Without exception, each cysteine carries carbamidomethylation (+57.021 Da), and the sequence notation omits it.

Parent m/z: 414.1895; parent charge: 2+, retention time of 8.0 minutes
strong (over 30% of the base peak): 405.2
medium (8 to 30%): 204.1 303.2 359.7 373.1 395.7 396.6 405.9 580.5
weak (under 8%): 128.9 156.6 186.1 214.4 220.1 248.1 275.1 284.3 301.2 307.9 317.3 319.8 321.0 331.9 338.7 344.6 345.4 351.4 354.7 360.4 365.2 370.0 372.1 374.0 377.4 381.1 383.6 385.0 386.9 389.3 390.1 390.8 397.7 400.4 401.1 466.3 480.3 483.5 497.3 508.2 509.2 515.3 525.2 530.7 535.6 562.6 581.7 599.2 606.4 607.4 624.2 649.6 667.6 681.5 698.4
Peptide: CSNYVGK
Probability: 99%
Modified residues: only the fixed ones | Molecular formula: C34H54N10O12S | Monoisotopic mass: 826.3643 Da | Precursor mass error: +0.1 ppm | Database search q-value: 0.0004 | Precursor neutral mass: 826.364 Da | Order taken from the database: C1-S2, G6-K7
Annotated peaks: 204.1 -> y2, 220.1 -> a2, 248.1 -> b2, 303.2 -> y3, 405.2 -> precursor-H2O++, 466.3 -> y4, 508.2 -> b4-NH3, 509.2 -> b4-NH3 isotope, 525.2 -> b4, 624.2 -> b5

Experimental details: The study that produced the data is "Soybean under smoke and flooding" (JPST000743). Sample conditions: organism: Glycine max. The peptides result from digestion with trypsin. Run on LTQ Orbitrap. MS2 resolution: low (0.5 m/z tolerance).